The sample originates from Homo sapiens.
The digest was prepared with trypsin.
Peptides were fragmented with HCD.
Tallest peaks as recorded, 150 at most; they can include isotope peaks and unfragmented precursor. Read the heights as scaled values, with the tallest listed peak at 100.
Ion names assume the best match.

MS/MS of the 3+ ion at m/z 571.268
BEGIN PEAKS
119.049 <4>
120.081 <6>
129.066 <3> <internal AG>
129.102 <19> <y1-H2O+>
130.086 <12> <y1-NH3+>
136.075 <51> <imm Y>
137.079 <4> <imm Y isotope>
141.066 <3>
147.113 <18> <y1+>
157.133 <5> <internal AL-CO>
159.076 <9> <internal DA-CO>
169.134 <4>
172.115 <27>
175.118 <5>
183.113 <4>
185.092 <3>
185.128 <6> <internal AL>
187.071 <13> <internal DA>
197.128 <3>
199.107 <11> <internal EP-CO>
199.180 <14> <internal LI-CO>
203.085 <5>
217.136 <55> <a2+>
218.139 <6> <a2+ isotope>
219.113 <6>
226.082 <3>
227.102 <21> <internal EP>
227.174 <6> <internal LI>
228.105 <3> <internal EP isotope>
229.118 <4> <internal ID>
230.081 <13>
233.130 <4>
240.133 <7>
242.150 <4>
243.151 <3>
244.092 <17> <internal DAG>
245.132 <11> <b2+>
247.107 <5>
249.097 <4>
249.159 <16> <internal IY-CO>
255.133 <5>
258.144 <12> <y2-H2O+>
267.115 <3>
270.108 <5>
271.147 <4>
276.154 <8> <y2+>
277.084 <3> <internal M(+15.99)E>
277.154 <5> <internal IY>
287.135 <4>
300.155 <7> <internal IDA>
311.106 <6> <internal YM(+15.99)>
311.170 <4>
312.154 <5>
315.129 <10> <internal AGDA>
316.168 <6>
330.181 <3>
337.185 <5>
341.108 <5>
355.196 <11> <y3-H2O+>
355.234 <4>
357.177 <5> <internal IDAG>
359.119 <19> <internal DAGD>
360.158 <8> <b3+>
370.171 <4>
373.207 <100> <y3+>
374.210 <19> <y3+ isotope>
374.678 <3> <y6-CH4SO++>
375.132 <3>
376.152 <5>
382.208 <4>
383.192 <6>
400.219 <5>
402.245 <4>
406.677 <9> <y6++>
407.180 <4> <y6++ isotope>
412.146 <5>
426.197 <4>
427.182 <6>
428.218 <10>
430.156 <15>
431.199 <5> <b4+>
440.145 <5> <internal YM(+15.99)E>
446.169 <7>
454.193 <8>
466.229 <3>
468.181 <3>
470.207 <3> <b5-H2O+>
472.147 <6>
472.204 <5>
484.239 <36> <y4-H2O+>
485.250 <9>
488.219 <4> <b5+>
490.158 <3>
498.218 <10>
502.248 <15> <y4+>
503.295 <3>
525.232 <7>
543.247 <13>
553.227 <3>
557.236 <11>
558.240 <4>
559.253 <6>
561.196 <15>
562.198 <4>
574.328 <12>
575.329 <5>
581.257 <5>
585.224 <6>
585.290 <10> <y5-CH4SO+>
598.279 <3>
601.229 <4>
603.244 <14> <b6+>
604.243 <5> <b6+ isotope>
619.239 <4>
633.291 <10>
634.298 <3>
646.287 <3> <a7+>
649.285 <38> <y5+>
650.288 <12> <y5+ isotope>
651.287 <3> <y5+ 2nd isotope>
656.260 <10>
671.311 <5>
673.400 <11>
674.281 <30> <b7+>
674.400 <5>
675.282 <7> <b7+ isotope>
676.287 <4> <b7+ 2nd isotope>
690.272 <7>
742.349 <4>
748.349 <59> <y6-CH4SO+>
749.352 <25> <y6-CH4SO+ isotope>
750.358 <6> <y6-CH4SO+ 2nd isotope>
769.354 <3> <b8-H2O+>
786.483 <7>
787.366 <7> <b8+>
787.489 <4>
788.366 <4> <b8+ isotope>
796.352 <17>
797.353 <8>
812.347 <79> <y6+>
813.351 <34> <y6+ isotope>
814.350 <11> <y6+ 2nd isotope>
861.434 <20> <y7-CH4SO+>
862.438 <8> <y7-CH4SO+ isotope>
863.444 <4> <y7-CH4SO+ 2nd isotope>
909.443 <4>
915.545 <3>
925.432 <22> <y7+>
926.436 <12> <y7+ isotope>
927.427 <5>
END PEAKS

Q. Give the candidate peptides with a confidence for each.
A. {"MIDAGDALIYM(+15.99)EPEK": "99%"}

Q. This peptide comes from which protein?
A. Leucine--tRNA ligase, cytoplasmic (LARS1, Q9P2J5), residues 498 to 512.

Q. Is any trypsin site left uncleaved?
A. Missed cleavages: none.

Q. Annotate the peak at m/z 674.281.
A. The peak at m/z 674.281 is assigned to b7+, which represents the first 7 residues (MIDAGDA), charge 1+.

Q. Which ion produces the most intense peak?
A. mz=373.207; ion=y3+; description=the last 3 residues (PEK), charge 1+